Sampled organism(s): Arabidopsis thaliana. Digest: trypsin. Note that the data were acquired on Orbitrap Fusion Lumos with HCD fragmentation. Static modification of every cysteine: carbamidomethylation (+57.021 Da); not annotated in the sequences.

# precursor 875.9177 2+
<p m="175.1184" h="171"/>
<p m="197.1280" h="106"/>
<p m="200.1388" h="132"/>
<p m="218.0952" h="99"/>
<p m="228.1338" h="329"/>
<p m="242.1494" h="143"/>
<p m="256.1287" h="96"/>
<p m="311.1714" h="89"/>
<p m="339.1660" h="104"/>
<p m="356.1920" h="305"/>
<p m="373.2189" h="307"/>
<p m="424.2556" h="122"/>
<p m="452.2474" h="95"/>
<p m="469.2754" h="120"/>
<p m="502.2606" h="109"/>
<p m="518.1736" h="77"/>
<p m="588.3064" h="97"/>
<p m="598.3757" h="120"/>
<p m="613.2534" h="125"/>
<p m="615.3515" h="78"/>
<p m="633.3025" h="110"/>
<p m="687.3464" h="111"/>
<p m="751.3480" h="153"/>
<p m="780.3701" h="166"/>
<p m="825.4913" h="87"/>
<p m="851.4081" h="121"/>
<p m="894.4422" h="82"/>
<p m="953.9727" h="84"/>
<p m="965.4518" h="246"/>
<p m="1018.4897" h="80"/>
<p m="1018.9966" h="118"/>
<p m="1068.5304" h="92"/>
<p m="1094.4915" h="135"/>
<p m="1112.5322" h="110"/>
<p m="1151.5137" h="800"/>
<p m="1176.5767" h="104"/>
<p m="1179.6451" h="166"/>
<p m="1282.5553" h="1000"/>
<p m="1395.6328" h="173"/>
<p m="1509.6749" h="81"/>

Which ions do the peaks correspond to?
y1 +R 175.1184, y3 +PT 373.2189, y4 +E 502.2606, y5 +M 633.3025, y6 +F 780.3701, y7 +A 851.4081, y8 +N 965.4518, y9 +E 1094.4915, y10 +G 1151.5137, y11 +M 1282.5553, y12 +I 1395.6328, y13 +N 1509.6749, b3 +GAL 242.1494, b4 +N 356.1920, b5 +I 469.2754, b4-NH3 339.1660, b5-NH3 452.2474, int LN-CO 200.1388, int LN 228.1338

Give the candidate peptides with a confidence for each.
GALNIMGENAFMEPTR
ID confidence: 0.99

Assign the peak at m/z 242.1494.
The signal at m/z 242.1494 corresponds to b3, namely the first 3 residues (GAL), charge 1+.